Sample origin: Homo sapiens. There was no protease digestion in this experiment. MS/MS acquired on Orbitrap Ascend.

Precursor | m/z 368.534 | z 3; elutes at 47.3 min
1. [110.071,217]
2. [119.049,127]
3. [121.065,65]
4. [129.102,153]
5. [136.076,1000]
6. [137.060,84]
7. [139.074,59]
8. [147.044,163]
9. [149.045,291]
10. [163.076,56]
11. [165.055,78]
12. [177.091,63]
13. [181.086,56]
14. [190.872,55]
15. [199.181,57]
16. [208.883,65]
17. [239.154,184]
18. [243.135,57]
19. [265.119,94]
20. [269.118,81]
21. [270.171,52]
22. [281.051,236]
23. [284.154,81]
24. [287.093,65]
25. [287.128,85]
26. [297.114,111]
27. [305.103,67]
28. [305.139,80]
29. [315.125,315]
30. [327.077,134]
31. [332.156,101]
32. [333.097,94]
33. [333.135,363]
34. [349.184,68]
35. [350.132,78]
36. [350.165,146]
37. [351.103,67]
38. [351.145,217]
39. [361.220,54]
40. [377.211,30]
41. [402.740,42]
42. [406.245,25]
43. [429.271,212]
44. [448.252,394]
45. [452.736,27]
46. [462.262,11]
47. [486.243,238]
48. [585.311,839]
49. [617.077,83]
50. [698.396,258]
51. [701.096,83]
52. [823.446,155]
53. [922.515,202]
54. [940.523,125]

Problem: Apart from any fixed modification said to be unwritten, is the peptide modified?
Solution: No, none.

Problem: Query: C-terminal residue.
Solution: Valine, written V.

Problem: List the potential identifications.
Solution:
* YELIHSSRV: 0.99

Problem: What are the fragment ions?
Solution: 136.076 immonium Y | 585.311 y5 | 448.252 y4 | 698.396 y6 | 110.071 immonium H | 922.515 y8-18 | 940.523 y8 | 265.119 a2 | 284.154 y5-18(2+) | 243.135 internal EL | 361.220 y3 | 406.245 y7(2+)

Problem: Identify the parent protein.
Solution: Nischarin (NISCH, Q9Y2I1), residues 1307 to 1315.

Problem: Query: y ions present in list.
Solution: y3, y4, y5, y6, y7 and y8.